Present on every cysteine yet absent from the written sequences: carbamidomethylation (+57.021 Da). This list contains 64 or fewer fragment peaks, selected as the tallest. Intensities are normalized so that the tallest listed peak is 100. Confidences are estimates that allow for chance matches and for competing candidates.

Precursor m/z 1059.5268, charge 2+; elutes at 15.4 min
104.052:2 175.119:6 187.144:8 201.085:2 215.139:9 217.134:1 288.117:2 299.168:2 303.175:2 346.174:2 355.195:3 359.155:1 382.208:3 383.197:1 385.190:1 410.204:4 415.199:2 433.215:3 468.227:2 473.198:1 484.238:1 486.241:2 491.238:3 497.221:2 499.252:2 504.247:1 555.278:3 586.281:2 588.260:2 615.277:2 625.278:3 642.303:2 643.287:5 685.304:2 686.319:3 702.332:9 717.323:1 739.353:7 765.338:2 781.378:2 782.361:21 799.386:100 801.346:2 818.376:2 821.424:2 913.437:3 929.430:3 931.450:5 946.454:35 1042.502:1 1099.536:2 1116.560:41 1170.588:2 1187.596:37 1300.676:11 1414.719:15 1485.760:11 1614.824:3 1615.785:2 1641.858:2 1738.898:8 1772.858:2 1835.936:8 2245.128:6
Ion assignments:
175.119  y1 +R
303.175  y2 +Q
491.238  y4 +GM
702.332  y6 +PN
799.386  y7 +P
946.454  y8 +F
1116.560  y10 +GL
1187.596  y11 +A
1300.676  y12 +L
1414.719  y13 +N
1485.760  y14 +A
1614.824  y15 +E
1772.858  y17 +SA
215.139  b2 +TL
346.174  b3 +M
433.215  b4 +S
504.247  b5 +A
818.376  b8 +EAN
931.450  b9 +L
588.260  y5-NH3
685.304  y6-NH3
782.361  y7-NH3
929.430  y8-NH3
1099.536  y10-NH3
415.199  b4-H2O
486.241  b5-H2O
615.277  b6-H2O
686.319  b7-H2O
801.346  b8-NH3
913.437  b9-H2O
187.144  a2
201.085  internal AE
288.117  internal SAE
299.168  internal ANL
359.155  internal SAEA
625.278  internal PPNGMQ
104.052  imm M
ID: TLMSAEANLAGLFPPNGMQR
Confidence in the match: very strong
Close rivals: none in contention
Modifications: none | Elemental formula: C91H148N26O28S2 | Monoisotopic mass: 2117.0398 Da | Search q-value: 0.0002 | Order taken from the database: T1-L2, G11-L12, P15-N16, G17-M18

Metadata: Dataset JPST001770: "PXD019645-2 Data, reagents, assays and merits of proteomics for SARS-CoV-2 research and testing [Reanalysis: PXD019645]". Proteins were digested with trypsin. The instrument in this experiment was Orbitrap Fusion Lumos.